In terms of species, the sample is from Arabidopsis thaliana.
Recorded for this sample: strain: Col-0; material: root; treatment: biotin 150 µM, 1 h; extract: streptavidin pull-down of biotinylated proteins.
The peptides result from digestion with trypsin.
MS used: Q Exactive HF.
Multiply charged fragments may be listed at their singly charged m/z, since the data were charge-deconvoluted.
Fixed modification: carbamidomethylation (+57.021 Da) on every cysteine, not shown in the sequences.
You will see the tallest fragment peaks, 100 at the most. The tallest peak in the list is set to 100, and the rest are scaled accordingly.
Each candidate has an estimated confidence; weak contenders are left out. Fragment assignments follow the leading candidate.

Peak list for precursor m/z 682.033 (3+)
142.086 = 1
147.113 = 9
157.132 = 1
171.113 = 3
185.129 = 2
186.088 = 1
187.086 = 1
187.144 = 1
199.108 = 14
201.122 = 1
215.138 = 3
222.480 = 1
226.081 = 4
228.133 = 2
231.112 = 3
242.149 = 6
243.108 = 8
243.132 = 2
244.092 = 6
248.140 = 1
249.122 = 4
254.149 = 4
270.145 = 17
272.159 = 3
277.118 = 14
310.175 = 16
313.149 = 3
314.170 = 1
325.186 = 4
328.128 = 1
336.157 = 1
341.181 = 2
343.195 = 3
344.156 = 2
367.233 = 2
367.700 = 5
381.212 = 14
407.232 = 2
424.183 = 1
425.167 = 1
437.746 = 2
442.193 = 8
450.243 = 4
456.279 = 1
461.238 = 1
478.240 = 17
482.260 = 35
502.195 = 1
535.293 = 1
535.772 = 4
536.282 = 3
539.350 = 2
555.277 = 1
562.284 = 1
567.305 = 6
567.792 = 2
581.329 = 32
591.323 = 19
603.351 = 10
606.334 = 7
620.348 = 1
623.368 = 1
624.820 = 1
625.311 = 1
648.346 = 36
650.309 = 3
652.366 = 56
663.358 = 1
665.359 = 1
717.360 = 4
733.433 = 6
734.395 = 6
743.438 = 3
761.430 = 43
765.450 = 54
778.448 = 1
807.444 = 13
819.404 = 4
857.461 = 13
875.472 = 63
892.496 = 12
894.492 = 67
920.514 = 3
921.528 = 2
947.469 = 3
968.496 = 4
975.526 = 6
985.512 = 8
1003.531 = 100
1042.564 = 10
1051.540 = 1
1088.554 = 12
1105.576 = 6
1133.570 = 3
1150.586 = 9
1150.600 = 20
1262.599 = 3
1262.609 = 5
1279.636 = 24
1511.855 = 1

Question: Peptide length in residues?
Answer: Peptide length = 19 residues.

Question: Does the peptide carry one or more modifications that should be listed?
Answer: Yes. To report: formylation on the N-terminus.

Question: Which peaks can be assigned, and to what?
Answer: 147.113 -> y1; 310.175 -> y2; 381.212 -> y3; 482.260 -> y4; 581.329 -> y5; 652.366 -> y6; 765.450 -> y7; 894.492 -> y8; 142.086 -> b1; 199.108 -> b2; 270.145 -> b3; 341.181 -> b4; 478.240 -> b5; 591.323 -> b6; 648.346 -> b7; 761.430 -> b8; 875.472 -> b9; 1003.531 -> b10; 1150.600 -> b11; 1279.636 -> b12; 857.461 -> b9-H2O; 985.512 -> b10-H2O; 1133.570 -> b11-NH3; 1262.609 -> b12-NH3; 171.113 -> a2; 242.149 -> a3; 450.243 -> a5; 620.348 -> a7; 733.433 -> a8; 157.132 -> internal LA-CO; 185.129 -> internal LA; 201.122 -> internal VT; 215.138 -> internal EL-CO; 228.133 -> internal LN; 243.108 -> internal NQ; 243.132 -> internal EL; 249.122 -> internal FE-CO; 254.149 -> internal AVT-H2O; 272.159 -> internal AVT; 277.118 -> internal FE; 314.170 -> internal ELA; 336.157 -> internal TAY; 343.195 -> internal AVTA; 461.238 -> internal FELA

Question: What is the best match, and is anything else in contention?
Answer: [+27.9949]-LGAAHLGLNQFELAVTAYK
Confidence in the match: 0.90
Alternative assignments: -

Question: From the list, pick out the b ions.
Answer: b1, b2, b3, b4, b5, b6, b7, b8, b9, b10, b11 and b12.

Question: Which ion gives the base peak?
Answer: That peak, m/z 1003.531, is b10: the first 10 residues (LGAAHLGLNQ), charge 1+.

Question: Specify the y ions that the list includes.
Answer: y1, y2, y3, y4, y5, y6, y7 and y8.